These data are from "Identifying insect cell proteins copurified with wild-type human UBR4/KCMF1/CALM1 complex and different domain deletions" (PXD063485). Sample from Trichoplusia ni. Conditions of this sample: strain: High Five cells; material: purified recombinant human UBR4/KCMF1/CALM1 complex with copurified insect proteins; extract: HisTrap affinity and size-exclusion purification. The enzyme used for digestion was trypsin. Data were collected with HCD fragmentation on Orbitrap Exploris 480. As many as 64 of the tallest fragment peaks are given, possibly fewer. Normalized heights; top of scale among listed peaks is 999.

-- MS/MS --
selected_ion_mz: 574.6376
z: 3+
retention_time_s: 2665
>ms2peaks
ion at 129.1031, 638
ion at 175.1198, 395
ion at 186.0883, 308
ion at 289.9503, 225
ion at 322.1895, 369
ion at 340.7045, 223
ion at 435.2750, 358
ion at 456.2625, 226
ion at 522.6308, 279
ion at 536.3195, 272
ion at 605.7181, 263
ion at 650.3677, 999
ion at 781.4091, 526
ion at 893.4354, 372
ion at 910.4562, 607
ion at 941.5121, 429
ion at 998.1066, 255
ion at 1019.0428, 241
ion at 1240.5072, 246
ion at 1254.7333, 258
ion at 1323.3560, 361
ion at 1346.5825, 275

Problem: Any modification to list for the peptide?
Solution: No, nothing to report.

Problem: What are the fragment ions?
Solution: y1 +R (175.1198), y2 +F (322.1895), y3 +L (435.2750), y4 +T (536.3195), y5 +N (650.3677), y6 +M (781.4091), y7 +E (910.4562), b9 (941.5121), GQ internal (186.0883)

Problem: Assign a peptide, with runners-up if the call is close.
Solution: KLGIGQSQEMNTLFR (confidence 99%)

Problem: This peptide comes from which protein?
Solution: La-related protein 1-like (LOC113508673, A0A7E5X2W4), residues 1059 to 1073.

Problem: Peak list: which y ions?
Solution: y1, y2, y3, y4, y5, y6 and y7.

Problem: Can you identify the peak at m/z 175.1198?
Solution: The ion y1 accounts for m/z 175.1198: the last residue (R), charge 1+.